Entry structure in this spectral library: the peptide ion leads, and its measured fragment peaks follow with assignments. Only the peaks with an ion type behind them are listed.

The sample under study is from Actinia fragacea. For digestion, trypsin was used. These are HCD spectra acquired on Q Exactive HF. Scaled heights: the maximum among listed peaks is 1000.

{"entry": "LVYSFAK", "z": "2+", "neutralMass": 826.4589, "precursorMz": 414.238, "mzs": [714.3800, 615.3132, 597.3036, 469.2089, 452.2504, 398.1712, 380.1603, 365.2182, 350.1715, 332.1607, 306.1450, 251.1030, 235.1080, 223.1080, 218.1501, 213.1600, 200.1396, 185.1651, 147.1129, 136.0759, 130.0866, 129.1025, 120.0811], "intensities": [158, 693, 49, 53, 249, 100, 200, 198, 35, 33, 60, 71, 50, 36, 268, 183, 52, 1000, 224, 501, 93, 188, 264], "annotation": ["y6", "y5", "y5-H2O", "internal YSFA", "y4", "internal YSF", "internal YSF-H2O", "y3", "internal VYS", "internal VYS-H2O", "internal SFA", "internal YS", "internal SF", "internal YS-CO", "y2", "b2", "y2-H2O", "a2", "y1", "immonium Y", "y1-NH3", "y1-H2O", "immonium F"]}
Estimated confidence: near certain, 99%

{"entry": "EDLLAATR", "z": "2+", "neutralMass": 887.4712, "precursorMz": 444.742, "mzs": [759.4321, 644.4057, 531.3225, 418.2387, 401.2120, 358.1592, 347.2021, 340.1486, 276.1661, 259.1391, 245.0759, 227.0653, 217.0810, 185.1279, 175.1183, 158.0919, 157.1327, 102.0550], "intensities": [53, 175, 485, 1000, 41, 218, 302, 73, 61, 68, 413, 118, 79, 53, 155, 50, 53, 111], "annotation": ["y7", "y6", "y5", "y4", "y4-NH3", "b3", "y3", "b3-H2O", "y2", "y2-NH3", "b2", "b2-H2O", "a2", "internal LA", "y1", "y1-NH3", "internal LA-CO", "a1"]}
Estimated confidence: near certain, 99%